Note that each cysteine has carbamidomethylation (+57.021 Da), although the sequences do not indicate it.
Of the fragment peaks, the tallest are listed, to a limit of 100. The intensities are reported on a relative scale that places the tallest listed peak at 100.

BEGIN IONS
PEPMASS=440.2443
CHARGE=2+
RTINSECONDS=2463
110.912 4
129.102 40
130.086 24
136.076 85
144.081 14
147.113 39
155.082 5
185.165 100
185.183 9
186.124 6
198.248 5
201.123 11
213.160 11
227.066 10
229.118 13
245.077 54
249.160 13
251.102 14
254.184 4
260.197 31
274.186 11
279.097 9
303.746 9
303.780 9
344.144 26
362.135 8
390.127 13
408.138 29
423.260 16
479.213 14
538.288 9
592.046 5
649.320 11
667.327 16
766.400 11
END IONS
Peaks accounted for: 129.102: y1-H2O, 130.086: y1-NH3, 136.076: imm. Y, 147.113: y1, 185.165: a2, 201.123: int. VE-CO, 213.160: b2, 227.066: int. ED-H2O, 229.118: int. VE, 245.077: int. ED, 251.102: int. DY-CO, 260.197: y2, 279.097: int. DY, 344.144: int. VED, 390.127: int. EDY-H2O, 408.138: int. EDY, 423.260: y3, 538.288: y4, 649.320: y5-H2O, 667.327: y5, 766.400: y6
Leading candidate: LVEDYLK
Chance of being right: 99%
Modified residues: none
Chemical formula: C41H66N8O13
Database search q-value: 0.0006
Source protein: Alcohol dehydrogenase class-3 (Fdh, P46415)
Observed mass: 878.474 Da
Order not fixed by the main ion series: none

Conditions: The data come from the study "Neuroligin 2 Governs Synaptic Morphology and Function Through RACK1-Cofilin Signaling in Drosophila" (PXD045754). The biological material was derived from Drosophila melanogaster. Experimental condition: extract: affinity pull-down. Protease used: trypsin. Peptides were fragmented with HCD and the spectra were recorded on Q Exactive.